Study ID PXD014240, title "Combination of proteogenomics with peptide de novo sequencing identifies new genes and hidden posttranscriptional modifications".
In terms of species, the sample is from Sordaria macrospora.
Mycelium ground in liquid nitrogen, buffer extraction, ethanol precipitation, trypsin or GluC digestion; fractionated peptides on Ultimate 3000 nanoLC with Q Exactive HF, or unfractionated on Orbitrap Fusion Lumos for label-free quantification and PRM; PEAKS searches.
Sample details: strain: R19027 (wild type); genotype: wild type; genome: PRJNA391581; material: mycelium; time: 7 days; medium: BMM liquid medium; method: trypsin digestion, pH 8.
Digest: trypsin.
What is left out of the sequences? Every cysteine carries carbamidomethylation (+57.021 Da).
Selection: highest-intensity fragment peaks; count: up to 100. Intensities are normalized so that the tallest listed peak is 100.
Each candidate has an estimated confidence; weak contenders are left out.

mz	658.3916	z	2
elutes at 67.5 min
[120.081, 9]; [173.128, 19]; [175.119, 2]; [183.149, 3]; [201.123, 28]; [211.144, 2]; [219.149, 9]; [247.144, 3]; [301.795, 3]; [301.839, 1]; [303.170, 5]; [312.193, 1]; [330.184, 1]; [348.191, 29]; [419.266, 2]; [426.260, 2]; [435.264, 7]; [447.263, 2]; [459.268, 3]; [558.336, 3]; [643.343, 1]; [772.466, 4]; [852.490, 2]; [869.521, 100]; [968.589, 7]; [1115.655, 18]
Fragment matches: 175.12 y1+; 459.27 y5+; 558.34 y6+; 772.47 y8+; 869.52 y9+; 435.26 y9++; 968.59 y10+; 1115.66 y11+; 201.12 b2+; 348.19 b3+; 447.26 b4+; 852.49 y9-NH3+; 426.26 y9-H2O++; 330.18 b3-H2O+; 173.13 a2+; 419.27 a4+; 183.15 internal PL-CO; 211.14 internal PL; 219.15 internal VF-CO; 247.14 internal VF; 312.19 internal PLT; 120.08 Imm-F
Assignment: TVFVPLTVGGGIR - near certain, 99%
Calculated monoisotopic mass: 1314.7660 Da
Error: +2.0 ppm
Intensity explained: 96%
Backbone bonds with an ion: 7 of 12
Source protein: Imidazole glycerol phosphate synthase hisHF (SMACR_06935, A0A8S8ZRT9)
Location: 319-331
Neutral mass: 1314.769 Da